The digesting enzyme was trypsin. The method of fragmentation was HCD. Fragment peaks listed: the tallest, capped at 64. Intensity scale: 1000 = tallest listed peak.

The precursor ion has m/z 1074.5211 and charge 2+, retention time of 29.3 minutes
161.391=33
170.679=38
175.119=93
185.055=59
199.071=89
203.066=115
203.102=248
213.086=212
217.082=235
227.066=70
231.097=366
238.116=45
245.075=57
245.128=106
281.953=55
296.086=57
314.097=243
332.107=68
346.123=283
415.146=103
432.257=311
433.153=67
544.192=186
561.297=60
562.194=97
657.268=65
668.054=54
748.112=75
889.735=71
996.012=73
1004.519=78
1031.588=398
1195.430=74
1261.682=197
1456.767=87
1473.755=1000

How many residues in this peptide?
19 residues.

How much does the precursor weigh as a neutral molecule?
Result 2147.028 Da; calc: (m/z − 1.00728) × 2.

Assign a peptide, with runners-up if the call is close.
TEDSEIPDTEPFILEGLSR
Reliability: 0.99

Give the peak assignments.
175.12 [y1+], 185.06 [int. DS-H2O], 199.07 [int. SE-H2O], 203.07 [int. DS], 203.10 [a2+], 213.09 [b2-H2O+], 217.08 [int. SE], 227.07 [int. ED-H2O], 231.10 [b2+], 245.08 [int. ED], 245.13 [y2-NH3+], 314.10 [int. EDS-H2O], 332.11 [int. EDS], 346.12 [b3+], 415.15 [b4-H2O+], 432.26 [y4+], 433.15 [b4+], 544.19 [b5-H2O+], 561.30 [y5+], 562.19 [b5+], 657.27 [b6-H2O+], 1031.59 [y9+], 1261.68 [y11+], 1473.76 [y13+]

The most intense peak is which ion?
m/z 1473.755 = y13+; the last 13 residues (PDTEPFILEGLSR), charge 1+.

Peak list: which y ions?
y1, y4, y5, y9, y11 and y13.

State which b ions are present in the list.
b2, b3, b4 and b5.

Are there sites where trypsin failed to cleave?
None present.